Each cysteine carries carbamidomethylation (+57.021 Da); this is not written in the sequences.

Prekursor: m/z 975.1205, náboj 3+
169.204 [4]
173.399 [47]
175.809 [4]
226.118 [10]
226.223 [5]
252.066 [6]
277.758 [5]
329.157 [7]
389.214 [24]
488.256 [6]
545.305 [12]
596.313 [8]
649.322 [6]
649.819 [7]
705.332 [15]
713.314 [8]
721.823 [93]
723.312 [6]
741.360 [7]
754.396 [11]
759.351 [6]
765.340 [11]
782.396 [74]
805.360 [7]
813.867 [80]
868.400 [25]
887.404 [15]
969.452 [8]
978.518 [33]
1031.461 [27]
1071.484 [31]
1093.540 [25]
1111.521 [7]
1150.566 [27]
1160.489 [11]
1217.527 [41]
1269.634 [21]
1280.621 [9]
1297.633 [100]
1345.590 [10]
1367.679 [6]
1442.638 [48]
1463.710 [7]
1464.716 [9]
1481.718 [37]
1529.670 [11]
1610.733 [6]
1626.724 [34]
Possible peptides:
1. DGRPLGWPVN(deam)GFPSPQGEYYCGVGGQK - 0.99
Modified residues: deamidation on N10 | Molecular formula: C131H187N35O40S | Theoretical neutral mass: 2922.3395 Da | Mass error: +0.0 ppm | Intensity explained: 88% | Cleavages seen: 16 of 26 | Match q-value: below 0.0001 | From protein: Glutamine synthetase (glnII, A0A0D8FUH5) | Protein positions: 117-143 | Precursor neutral mass: 2922.340 Da | Order not shown by the fragments: D1-R3, P4-G6, P8-V9, G17-E18, G22-V23, G24-K27
Fragment assignments:
169.204 [4] <?>
173.399 [47] <?>
175.809 [4] <?>
226.118 [10] <int(PQ)>
226.223 [5] <?>
252.066 [6] <?>
277.758 [5] <?>
329.157 [7] <b3+>
389.214 [24] <y4+>
488.256 [6] <?>
545.305 [12] <y6+>
596.313 [8] <b6+>
649.322 [6] <b12++>
649.819 [7] <b12++ isotope>
705.332 [15] <y7+>
713.314 [8] <y13-NH3++>
721.823 [93] <y13++>
723.312 [6] <?>
741.360 [7] <b14++>
754.396 [11] <a7+>
759.351 [6] <?>
765.340 [11] <y14++>
782.396 [74] <b7+>
805.360 [7] <y15-NH3++>
813.867 [80] <y15++>
868.400 [25] <y8+>
887.404 [15] <y16++>
969.452 [8] <prec-NH3+++>
978.518 [33] <b9+>
1031.461 [27] <y9+>
1071.484 [31] <y20++>
1093.540 [25] <b10+>
1111.521 [7] <?>
1150.566 [27] <b11+>
1160.489 [11] <?>
1217.527 [41] <y11+>
1269.634 [21] <a12+>
1280.621 [9] <?>
1297.633 [100] <b12+>
1345.590 [10] <y12+>
1367.679 [6] <?>
1442.638 [48] <y13+>
1463.710 [7] <b14-H2O+>
1464.716 [9] <b14-H2O+ isotope>
1481.718 [37] <b14+>
1529.670 [11] <y14+>
1610.733 [6] <?>
1626.724 [34] <y15+>

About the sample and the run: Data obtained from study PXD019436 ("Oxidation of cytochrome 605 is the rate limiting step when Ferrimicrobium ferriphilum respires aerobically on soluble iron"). The sample analysed here came from Ferrimicrobium acidiphilum DSM 19497. Conditions of this sample: run type: fraction series; strain: DSM 19497; material: cells; fraction: basic reverse phase fraction 11. The proteins had been digested by trypsin. Setup: Orbitrap Fusion, HCD.